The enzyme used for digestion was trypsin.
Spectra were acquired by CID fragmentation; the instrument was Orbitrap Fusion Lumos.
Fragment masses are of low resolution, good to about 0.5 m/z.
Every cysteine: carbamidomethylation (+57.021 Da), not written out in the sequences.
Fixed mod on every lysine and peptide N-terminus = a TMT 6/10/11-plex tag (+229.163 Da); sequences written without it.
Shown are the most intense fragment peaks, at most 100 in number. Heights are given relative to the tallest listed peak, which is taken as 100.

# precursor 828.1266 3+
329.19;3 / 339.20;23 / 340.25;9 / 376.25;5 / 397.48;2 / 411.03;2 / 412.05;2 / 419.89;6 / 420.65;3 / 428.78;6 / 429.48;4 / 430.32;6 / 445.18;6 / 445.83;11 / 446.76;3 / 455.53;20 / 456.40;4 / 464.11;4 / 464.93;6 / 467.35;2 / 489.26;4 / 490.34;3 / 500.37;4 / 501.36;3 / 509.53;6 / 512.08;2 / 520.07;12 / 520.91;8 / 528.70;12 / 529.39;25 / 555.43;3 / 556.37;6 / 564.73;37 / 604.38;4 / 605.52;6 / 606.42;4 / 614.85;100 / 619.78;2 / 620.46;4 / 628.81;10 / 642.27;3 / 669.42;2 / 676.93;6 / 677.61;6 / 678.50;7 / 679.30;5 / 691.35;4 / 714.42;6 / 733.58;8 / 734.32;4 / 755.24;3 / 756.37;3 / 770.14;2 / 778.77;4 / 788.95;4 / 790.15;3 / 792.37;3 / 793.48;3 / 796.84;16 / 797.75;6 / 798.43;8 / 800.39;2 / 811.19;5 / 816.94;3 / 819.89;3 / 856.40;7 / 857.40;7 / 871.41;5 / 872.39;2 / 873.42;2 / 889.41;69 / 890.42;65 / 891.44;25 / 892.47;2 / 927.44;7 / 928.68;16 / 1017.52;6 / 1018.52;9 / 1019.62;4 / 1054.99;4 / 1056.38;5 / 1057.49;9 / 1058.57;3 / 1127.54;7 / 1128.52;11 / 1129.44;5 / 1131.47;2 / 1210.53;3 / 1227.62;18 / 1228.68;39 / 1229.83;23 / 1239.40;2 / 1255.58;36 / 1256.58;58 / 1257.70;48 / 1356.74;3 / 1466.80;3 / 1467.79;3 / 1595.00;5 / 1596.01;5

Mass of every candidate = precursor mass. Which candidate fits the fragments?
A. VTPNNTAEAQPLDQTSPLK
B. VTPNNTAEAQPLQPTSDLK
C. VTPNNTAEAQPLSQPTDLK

Best fit: B
b and y ions matched: 16 for A, 21 for B and 17 for C.

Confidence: 99%
Matched peaks: 376.25 (y1); 489.26 (y2); 604.38 (y3); 691.35 (y4); 792.37 (y5); 889.41 (y6); 1017.52 (y7); 1227.62 (y9); 614.85 (y9^2+); 678.50 (y10^2+); 329.19 (b1); 430.32 (b2); 755.24 (b5); 856.40 (b6); 927.44 (b7); 1056.38 (b8); 528.70 (b8^2+); 1127.54 (b9); 564.73 (b9^2+); 1255.58 (b10); 628.81 (b10^2+); 871.41 (y6-18); 1018.52 (y17-17^2+ or y17-18^2+)